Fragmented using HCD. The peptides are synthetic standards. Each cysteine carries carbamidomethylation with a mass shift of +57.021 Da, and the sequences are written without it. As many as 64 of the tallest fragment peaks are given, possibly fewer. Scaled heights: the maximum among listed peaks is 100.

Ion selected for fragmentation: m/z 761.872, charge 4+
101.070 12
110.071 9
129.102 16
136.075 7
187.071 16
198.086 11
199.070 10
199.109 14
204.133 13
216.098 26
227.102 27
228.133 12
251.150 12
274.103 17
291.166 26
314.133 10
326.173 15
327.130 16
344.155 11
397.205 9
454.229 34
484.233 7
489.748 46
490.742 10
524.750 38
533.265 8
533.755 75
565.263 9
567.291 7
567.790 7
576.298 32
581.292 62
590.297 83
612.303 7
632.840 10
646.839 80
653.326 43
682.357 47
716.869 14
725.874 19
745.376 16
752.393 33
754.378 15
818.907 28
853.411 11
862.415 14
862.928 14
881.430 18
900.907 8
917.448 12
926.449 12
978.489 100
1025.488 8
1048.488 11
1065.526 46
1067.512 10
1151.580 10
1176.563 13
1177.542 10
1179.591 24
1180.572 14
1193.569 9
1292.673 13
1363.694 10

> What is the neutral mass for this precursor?
3043.459 Da, found by subtracting 1.00728 from the m/z and multiplying the difference by 4.

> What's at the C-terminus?
Lysine, written K.

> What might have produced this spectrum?
VQGHRGASGESLLASGESQQSPEVAQYSGK
Probability correct: 99%

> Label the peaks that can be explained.
Imm-Q = 101.070; Imm-H = 110.071; y(1)-H2O = 129.102; Imm-Y = 136.075; internal-GE = 187.071; internal-SQ-H2O = 198.086; internal-PE-CO = 199.109; y(2) = 204.133; internal-SQ = 216.098; internal-PE = 227.102; b(2) = 228.133; internal-SGE = 274.103; y(3) = 291.166; internal-SPE = 314.133; internal-PEV = 326.173; internal-SQQ = 344.155; b(8)(2+) = 397.205; y(4) = 454.229; y(9)(2+) = 489.748; b(11)-H2O(2+) = 524.750; y(10)(2+) = 533.265; b(11)(2+) = 533.755; y(5)-NH3 = 565.263; b(12)-H2O(2+) = 581.292; b(12)(2+) = 590.297; b(13)(2+) = 646.839; y(6) = 653.326; b(14)(2+) = 682.357; b(15)-H2O(2+) = 716.869; b(15)(2+) = 725.874; b(16)-H2O(2+) = 745.376; y(7) = 752.393; b(16)(2+) = 754.378; b(17)(2+) = 818.907; b(18)-H2O(2+) = 853.411; b(18)(2+) = 862.415; y(8) = 881.430; b(19)-H2O(2+) = 917.448; b(19)(2+) = 926.449; y(9) = 978.489; b(21)-NH3(2+) = 1025.488; b(11)-H2O = 1048.488; y(10) = 1065.526; y(11)-NH3 = 1176.563; b(12) = 1179.591; y(11) = 1193.569; b(13) = 1292.673; b(14) = 1363.694

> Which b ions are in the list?
b2, b8, b11, b12, b13, b14, b15, b16, b17, b18 and b19.

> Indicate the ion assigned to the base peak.
The annotation at m/z 978.489 is y(9), which stands for the last 9 residues (PEVAQYSGK), charge 1+.